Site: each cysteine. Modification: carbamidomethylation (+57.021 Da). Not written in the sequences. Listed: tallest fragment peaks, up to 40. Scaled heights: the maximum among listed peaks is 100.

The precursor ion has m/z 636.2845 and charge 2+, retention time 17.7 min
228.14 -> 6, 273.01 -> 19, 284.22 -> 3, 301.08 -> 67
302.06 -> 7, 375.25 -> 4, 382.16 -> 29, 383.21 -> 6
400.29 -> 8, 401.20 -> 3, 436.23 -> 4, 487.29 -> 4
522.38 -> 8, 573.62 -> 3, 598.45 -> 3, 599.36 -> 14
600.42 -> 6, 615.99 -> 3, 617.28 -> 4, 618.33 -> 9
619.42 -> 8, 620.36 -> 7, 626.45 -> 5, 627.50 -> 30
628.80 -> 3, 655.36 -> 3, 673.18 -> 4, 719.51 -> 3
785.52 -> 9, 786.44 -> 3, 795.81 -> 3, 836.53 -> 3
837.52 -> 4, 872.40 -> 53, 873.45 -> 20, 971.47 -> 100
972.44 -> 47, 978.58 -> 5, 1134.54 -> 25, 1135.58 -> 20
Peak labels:
  436.23 y3
  599.36 y4
  785.52 y5
  872.40 y6
  971.47 y7
  1134.54 y8
  301.08 b2
  400.29 b3
  487.29 b4
  673.18 b5
  836.53 b6
  382.16 b3-H2O
  655.36 b5-H2O
  978.58 b7-H2O
  273.01 a2
  627.50 precursor-H2O++
  383.21 b3-H2O isotope
  600.42 y4 isotope
  786.44 y5 isotope
  873.45 y6 isotope
  972.44 y7 isotope
  1135.58 y8 isotope
Best candidate: HYVSWYCTR (prob. 99%)
PTMs: only the fixed ones
Theoretical neutral mass: 1270.5553 Da
Precursor error: -0.7 ppm
From protein: Glutaredoxin domain-containing protein (Tb07.29K4.100, Q57VU7)
Protein positions: 43-51
Organism: Trypanosoma brucei

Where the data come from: The sample derives from Trypanosoma brucei brucei TREU927. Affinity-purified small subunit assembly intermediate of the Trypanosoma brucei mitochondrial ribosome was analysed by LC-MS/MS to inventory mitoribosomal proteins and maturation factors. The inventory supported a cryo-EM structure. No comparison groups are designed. Experimental condition: strain: TREU927; material: affinity-purified mitoribosomal small subunit assembly intermediate. Digestion protease: trypsin. Analysis was carried out on LTQ Orbitrap Elite. Low-resolution MS/MS; allow 0.5 m/z on fragment masses.